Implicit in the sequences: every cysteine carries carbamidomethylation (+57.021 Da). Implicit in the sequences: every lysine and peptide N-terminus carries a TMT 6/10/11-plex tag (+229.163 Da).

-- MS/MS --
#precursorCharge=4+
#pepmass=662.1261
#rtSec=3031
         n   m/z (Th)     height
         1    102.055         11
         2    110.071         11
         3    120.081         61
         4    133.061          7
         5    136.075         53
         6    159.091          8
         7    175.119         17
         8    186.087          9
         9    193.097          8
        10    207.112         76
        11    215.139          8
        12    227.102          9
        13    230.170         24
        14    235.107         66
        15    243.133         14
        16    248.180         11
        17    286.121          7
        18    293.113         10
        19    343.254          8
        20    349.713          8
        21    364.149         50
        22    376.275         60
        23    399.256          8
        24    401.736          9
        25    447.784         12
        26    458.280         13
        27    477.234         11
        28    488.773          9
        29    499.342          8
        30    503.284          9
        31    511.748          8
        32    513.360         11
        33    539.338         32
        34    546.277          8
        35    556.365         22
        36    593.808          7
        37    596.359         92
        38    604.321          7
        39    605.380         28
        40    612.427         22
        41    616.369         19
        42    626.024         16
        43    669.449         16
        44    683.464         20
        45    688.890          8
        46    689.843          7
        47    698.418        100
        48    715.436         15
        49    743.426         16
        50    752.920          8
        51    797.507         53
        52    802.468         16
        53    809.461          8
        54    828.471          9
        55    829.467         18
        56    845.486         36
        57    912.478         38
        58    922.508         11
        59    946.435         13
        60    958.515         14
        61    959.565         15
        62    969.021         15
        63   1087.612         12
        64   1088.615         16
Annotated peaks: 376.275: y(1) +K, 539.338: y(2) +Y, 596.359: y(3) +G, 688.890: y(10)^2+, 752.920: y(11)^2+ +Q, 809.461: y(12)^2+ +L, 922.508: y(14)^2+ +PE, 343.254: b(1) +L, 503.284: b(2) +C, 616.369: b(3) +L, 715.436: b(4) +V, 802.468: b(5) +S, 912.478: b(14)^2+, 969.021: b(15)^2+ +I, 102.055: E immonium, 136.075: Y immonium, 230.170: whole tag
Possible sequences:
1. LCLVSPELQGRPEDILGYK (0.99)
Modified residues: only the fixed ones
Bonds covered: 13 of 18
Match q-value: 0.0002
Protein: Glycerophosphoryl diester phosphodiesterase (DQK91_15225, A0A6P1ZHH1)
Protein positions: 154-172
Observed mass: 2644.475 Da
Order taken from the database: P6-E7, G10-D14
Further peaks fit a co-eluting peptide: VALVANPMGGTFGYK/3 at m/z 661.71, with 513.360: b(3), 612.427: b(4), 683.464: b(5), 743.426: y(4), 797.507: b(6), 958.515: y(7)

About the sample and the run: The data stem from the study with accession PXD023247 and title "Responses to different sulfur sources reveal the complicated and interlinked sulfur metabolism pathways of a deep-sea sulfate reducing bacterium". The sample is from Oceanidesulfovibrio marinus. Protein cleavage by trypsin. The peptide ions were fragmented by HCD; the mass spectrometer was Q Exactive Plus.